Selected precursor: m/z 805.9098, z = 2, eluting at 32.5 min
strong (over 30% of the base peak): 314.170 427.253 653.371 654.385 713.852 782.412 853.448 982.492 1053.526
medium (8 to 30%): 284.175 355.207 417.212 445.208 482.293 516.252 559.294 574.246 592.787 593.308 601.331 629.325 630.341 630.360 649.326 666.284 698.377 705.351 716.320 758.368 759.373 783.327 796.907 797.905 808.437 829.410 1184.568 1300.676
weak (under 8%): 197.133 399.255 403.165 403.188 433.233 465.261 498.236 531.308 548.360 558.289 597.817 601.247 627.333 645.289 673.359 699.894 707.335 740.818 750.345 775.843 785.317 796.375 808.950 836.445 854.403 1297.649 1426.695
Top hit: AIELMAEAEGLQAHK, 99%
Calculated mass: 1609.8134 Da | Cleavages seen: 9 of 14 | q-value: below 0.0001 | Protein match: Histidinol dehydrogenase (hisD, A0A444VYD7) | Position in protein: 410-424 | Order not shown by the fragments: A1-I2, G10-Q12, A13-K15
Matched peaks: 314.170 [b3], 1053.526 [y10], 853.448 [y8], 713.852 [y13++], 653.371 [y6], 427.253 [b4], 982.492 [y9], 782.412 [y7], 1184.568 [y11], 649.326 [y12++], 592.787 [y11++], 445.208 [int ELMA], 829.410 [b8], 796.907 [precursor-H2O++], 355.207 [y3], 629.325 [b6], 758.368 [b7], 601.331 [a6], 1297.649 [y12], 558.289 [b5], 403.165 [int MAEA], 1426.695 [y13], 399.255 [a4]

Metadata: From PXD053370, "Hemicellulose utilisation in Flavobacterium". Material from Flavobacterium sp. F52 was analysed. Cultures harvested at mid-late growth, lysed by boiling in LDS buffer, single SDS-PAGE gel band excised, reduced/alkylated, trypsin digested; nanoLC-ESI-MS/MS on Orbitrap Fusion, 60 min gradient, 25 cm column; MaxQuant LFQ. The sample: material: whole cells; medium: minimal A medium with glucose. The digesting enzyme was trypsin. MS used: Orbitrap Fusion.